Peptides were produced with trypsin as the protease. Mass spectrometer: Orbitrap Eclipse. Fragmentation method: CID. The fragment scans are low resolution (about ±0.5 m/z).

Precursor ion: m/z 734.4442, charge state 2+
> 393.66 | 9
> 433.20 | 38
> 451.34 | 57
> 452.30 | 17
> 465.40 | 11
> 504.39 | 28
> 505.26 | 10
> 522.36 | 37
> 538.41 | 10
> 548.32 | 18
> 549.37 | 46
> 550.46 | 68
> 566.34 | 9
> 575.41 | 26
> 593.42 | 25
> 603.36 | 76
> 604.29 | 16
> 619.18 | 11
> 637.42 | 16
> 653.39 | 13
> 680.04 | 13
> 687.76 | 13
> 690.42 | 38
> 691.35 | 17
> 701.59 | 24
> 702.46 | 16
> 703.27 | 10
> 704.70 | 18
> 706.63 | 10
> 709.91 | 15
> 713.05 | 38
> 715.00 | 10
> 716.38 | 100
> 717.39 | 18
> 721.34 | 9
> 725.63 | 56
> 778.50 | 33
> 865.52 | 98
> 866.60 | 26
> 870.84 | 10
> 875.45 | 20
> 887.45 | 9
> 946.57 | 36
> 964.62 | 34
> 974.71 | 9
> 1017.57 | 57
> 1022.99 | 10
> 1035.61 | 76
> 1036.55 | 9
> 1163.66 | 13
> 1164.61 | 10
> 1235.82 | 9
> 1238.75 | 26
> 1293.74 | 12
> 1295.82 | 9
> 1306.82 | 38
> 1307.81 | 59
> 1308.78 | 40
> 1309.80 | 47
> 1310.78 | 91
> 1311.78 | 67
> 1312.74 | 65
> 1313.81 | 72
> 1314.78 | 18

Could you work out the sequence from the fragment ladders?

The 2+ precursor at m/z 734.4442 corresponds to a neutral mass of 1466.874 Da.

y ladder, read from the C-terminal end, beginning with water plus a proton (19.018):
y1 451.34: +432.32 = K(+304.21)
y2 522.36: +71.02 = A
y3 593.42: +71.06 = A
y4 721.34: +127.92 = Q
y5 778.50: +57.16 = G
y6 865.52: +87.02 = S
y7 964.62: +99.10 = V
y8 1035.61: +70.99 = A
How far from the last y ion to MH+? 432.27 = Q with the terminal +304.21

b series, N-terminal residue first, counted from a proton (1.007):
b1 433.20: +432.19 = Q with the terminal +304.21
b3 603.36: +170.16 = a mass that would fit A + V, or G + L/I
b4 690.42: +87.06 = S
b6 875.45: +185.03 = a mass that would fit A + N, or G + Q
b7 946.57: +71.12 = A
b8 1017.57: +71.00 = A
From the final b ion to the full peptide (MH+, water subtracted): 432.30 = K(+304.21)

The matching peptide is [TMTpro]-QAVSGQAAK[TMTpro]; 1466.870 Da is its calculated mass.

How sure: 99%
Interpreted peaks: b(1) at 433.20, y(1) at 451.34, y(1) isotope at 452.30, b(2) or y(2)-H2O at 504.39, y(2) at 522.36, a(3) or y(3)-H2O at 575.41, y(3) at 593.42, b(3) at 603.36, b(3) isotope at 604.29, b(4) at 690.42, b(4) isotope at 691.35, y(4) at 721.34, prec-H2O++ at 725.63, y(5) at 778.50, y(6) at 865.52, y(6) isotope at 866.60, b(6) at 875.45, b(7) at 946.57, y(7) at 964.62, b(8) at 1017.57, y(8) at 1035.61, y(8) isotope at 1036.55